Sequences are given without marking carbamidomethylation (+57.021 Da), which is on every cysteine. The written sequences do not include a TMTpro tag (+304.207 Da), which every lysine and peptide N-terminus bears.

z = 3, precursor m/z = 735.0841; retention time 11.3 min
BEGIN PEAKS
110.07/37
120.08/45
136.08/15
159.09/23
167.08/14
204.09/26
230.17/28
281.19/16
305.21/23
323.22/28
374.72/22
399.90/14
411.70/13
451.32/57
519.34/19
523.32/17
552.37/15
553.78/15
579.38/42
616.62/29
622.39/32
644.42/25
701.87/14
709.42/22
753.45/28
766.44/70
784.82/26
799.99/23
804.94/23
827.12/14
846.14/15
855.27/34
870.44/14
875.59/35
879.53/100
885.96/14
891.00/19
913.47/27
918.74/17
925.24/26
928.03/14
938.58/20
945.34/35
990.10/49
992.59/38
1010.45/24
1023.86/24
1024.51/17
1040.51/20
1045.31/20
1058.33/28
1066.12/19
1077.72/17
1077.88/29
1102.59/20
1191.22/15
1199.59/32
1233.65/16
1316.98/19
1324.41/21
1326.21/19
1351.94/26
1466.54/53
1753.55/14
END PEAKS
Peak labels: y1 at 451.32, y2 at 579.38, y4 at 753.45, y5 at 913.47, b2 at 523.32, b3 at 622.39, b4 at 709.42, b5 at 766.44, b6 at 879.53, y6-NH3 at 1024.51, imm(F) at 120.08, whole tag at 305.21
Top candidate: AFVSGLLIGQCSSQK (confidence 0.99)
Modifications: only the fixed ones
Elemental formula: C85[13C]14H165N21[15N]4O28S
Mass error: -1.0 ppm
Bond coverage: 9 of 14
Protein's organism: Homo sapiens
Observed mass: 2202.230 Da
Order taken from the database: A1-F2, L7-Q10

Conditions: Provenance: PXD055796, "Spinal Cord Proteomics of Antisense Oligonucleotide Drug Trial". Origin (species): Homo sapiens. Sample details: run type: fraction series; material: spinal cord tissue; extract: high-pH reversed-phase peptide fraction; fraction: 43. Digestion of the proteins employed trypsin. Instrument: Orbitrap Astral; fragmentation: HCD.